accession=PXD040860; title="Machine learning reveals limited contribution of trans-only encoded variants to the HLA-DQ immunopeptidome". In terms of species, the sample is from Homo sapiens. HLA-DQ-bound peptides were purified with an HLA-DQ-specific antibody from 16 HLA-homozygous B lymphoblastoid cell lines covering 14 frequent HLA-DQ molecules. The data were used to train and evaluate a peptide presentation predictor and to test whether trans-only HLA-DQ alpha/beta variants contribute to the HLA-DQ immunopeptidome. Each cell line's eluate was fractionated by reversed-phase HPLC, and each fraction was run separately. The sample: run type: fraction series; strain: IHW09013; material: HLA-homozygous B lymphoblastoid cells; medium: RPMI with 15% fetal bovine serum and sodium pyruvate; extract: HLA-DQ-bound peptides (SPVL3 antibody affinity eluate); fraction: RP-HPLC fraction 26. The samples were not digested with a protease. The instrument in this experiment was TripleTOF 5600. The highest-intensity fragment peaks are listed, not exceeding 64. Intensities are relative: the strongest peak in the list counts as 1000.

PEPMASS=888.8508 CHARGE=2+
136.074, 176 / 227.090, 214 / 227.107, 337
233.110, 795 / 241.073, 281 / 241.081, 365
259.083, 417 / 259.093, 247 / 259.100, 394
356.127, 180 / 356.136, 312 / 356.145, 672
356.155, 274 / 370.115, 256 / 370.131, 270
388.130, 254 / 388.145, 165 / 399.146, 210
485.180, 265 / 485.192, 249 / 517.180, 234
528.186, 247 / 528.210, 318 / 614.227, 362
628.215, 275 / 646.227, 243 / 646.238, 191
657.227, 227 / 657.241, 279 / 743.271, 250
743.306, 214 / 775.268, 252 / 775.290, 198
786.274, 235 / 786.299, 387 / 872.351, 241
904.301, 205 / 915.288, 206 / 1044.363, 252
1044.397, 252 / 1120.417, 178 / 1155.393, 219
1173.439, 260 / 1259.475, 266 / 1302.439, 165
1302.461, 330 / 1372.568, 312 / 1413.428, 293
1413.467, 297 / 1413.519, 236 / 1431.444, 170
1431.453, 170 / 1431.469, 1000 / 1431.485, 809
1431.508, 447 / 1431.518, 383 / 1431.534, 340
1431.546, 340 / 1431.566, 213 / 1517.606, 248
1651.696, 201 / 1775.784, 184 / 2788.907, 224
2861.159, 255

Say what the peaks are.
233.110: y2; 1120.417: y9; 399.146: b4; 528.186: b5; 657.241: b6; 786.274: b7; 915.288: b8; 1044.363: b9; 1173.439: b10; 1302.439: b11; 1431.485: b12; 1155.393: b10-H2O; 1413.467: b12-H2O; 356.145: int. PEE; 388.130: int. EEE; 485.180: int. PEEE; 517.180: int. EEEE; 614.227: int. PEEEE; 743.271: int. PEEEEE

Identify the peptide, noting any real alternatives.
1. GDPEEEEEEEEELVD: 99%

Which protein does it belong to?
Cytochrome b-c1 complex subunit 6-like, mitochondrial (UQCRHL, A0A096LP55), residues 14 to 28 (not unique: other genes encoding it, 1).

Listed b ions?
b4, b5, b6, b7, b8, b9, b10, b11 and b12.

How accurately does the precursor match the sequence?
The calculated value is m/z 888.8445, and the resulting error is +7.1 ppm.

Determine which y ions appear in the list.
y2 and y9.